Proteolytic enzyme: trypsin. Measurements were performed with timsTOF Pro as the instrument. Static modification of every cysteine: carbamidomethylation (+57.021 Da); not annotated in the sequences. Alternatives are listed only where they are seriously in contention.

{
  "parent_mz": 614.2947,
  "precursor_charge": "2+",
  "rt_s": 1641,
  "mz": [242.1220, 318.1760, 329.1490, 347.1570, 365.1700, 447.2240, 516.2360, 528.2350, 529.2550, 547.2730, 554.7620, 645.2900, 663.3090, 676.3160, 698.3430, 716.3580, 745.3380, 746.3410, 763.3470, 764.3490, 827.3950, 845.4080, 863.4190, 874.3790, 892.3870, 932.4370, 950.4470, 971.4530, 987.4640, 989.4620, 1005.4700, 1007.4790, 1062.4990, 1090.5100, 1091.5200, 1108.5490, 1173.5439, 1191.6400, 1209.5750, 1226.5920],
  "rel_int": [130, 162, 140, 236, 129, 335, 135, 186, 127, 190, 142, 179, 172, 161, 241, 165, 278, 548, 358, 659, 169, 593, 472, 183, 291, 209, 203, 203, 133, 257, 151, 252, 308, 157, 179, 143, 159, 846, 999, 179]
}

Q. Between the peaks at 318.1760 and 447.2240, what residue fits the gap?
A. That is a gap of 129.0480, so it matches glutamate (E) (residue mass 129.0426).

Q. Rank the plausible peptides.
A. FGLESETVSGTT
Chance of being right: 0.99

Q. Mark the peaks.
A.
365.1700 → y4
318.1760 → b3 +FGL
447.2240 → b4 +E
663.3090 → b6 +SE
764.3490 → b7 +T
863.4190 → b8 +V
950.4470 → b9 +S
1007.4790 → b10 +G
347.1570 → y4-H2O
547.2730 → y6-H2O
676.3160 → y7-H2O
763.3470 → y8-H2O
892.3870 → y9-H2O
1005.4700 → y10-H2O
1062.4990 → y11-H2O
516.2360 → b5-H2O
645.2900 → b6-H2O
746.3410 → b7-H2O
845.4080 → b8-H2O
932.4370 → b9-H2O
989.4620 → b10-H2O
1090.5100 → b11-H2O
1091.5200 → b11-H2O iso1

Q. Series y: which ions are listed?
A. y4.

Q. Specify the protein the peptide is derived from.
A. Uncharacterized protein (AM587_10017768, A0A0W8BZQ0), residues 178 to 189 (not unique: other genes encoding it, 2).

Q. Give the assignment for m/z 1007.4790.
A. That peak, m/z 1007.4790, is b10: the first 10 residues (FGLESETVSG), charge 1+.

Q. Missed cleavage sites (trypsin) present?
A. No, none.